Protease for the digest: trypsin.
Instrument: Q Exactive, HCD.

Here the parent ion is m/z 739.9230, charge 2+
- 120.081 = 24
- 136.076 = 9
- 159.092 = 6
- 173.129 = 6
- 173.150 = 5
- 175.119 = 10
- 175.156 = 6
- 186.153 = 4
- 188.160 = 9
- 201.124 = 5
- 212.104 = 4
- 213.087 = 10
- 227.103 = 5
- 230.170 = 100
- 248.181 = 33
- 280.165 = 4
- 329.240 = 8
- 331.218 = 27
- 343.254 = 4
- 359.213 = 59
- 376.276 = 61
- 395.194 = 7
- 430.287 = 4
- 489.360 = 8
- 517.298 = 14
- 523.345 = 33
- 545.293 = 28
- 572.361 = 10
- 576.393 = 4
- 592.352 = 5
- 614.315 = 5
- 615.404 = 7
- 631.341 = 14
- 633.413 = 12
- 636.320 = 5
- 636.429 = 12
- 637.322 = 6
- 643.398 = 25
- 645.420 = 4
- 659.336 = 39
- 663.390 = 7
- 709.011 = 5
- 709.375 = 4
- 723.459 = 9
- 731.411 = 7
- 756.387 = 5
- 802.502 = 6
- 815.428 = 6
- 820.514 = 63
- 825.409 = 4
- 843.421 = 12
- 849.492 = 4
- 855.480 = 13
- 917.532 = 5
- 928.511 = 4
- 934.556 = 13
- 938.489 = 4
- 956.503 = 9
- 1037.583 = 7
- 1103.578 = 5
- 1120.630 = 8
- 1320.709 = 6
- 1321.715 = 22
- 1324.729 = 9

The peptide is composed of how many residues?
Residue count: 8.

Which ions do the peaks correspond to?
120.081 imm(F); 159.092 imm(W); 173.129 int(SL-CO); 201.124 int(SL); 212.104 int(NP); 230.170 whole tag; 331.218 a1; 359.213 b1; 376.276 y1; 517.298 a2; 523.345 y2; 545.293 b2; 631.341 a3; 636.429 y3; 659.336 b3; 723.459 y4; 731.411 precursor-NH3²⁺; 756.387 b4; 802.502 y5-H2O; 815.428 a5; 820.514 y5; 825.409 b5-H2O; 843.421 b5; 917.532 y6-NH3; 928.511 a6; 934.556 y6; 938.489 b6-H2O; 956.503 b6; 1103.578 b7; 1120.630 y7

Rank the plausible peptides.
- [TMT6plex]-EWNPSLFK[TMT6plex], 0.99